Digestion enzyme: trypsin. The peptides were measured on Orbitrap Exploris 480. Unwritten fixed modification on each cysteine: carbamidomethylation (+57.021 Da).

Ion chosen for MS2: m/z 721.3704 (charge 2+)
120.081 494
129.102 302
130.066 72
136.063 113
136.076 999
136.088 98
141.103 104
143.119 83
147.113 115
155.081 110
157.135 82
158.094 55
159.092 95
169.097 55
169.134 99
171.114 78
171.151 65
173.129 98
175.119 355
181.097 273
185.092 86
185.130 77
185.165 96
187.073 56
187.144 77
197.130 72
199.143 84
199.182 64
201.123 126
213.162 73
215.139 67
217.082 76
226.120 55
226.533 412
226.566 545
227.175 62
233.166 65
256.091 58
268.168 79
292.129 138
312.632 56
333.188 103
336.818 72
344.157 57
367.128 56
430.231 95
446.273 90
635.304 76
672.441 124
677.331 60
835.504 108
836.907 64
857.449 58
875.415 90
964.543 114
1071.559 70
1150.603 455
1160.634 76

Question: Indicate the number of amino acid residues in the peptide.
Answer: 12 residues in total.

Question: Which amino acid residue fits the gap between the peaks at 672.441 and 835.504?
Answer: Taking the difference yields 163.063, in agreement with tyrosine (Y), residue mass 163.063.

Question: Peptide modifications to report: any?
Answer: None.

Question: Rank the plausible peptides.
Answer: {"YQGEEYLILSAR": "99%"}

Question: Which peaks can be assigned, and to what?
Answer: 136.076 (imm. Y), 1150.603 (y10), 175.119 (y1), 292.129 (b2), 672.441 (y6), 964.543 (y8), 835.504 (y7), 333.188 (y3), 446.273 (y4), 158.094 (y1-17)

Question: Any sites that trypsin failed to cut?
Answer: Missed sites: 0.

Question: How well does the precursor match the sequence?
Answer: The calculated m/z equals 721.3697; accordingly, the error equals +0.9 ppm.

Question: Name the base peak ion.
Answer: Identity of m/z 136.076: imm. Y - the immonium ion of tyrosine.

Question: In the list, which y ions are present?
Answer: y1, y3, y4, y6, y7, y8 and y10.